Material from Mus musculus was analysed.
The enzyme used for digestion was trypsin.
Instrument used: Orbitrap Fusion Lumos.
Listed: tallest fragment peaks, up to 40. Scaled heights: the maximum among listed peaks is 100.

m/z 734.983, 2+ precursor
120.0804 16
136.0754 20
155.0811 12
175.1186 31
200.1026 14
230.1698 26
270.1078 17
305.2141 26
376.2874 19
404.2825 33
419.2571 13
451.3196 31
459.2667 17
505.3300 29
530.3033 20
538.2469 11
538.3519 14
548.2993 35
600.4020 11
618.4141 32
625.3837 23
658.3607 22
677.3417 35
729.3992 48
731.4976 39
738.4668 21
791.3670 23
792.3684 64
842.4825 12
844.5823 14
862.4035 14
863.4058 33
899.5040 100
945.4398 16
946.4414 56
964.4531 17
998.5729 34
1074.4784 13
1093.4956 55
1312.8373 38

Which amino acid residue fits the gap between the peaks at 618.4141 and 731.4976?
The gap is 113.0835, which matches leucine or isoleucine (L/I), residue mass 113.0841.

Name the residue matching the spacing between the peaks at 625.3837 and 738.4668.
gap=113.0831; residue=leucine or isoleucine (L/I); residue mass=113.0841

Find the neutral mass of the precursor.
By the relation M = (m/z − 1.00728) × 2, M is 1467.951 Da.

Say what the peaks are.
305.21 intact tag | 376.29 a1 | 404.28 b1 | 451.32 y1 | 505.33 b2 | 538.35 y2 | 600.40 b3-H2O | 618.41 b3 | 625.38 y3 | 731.50 b4 | 738.47 y4 | 844.58 b5

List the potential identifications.
(tmtpro)-VTLLLSSK(tmtpro)
Posterior probability: 99%
Likely co-fragmented peptide: (tmtpro)-NEEDATELVGLAQAVNAR (3+), giving 175.12 y1 | 459.27 y4 | 530.30 y5 | 548.30 b2 | 658.36 y6 | 677.34 b3 | 729.40 y7 | 792.37 b4 | 842.48 y8 | 863.41 b5 | 899.50 y9 | 964.45 b6 | 998.57 y10 | 1093.50 b7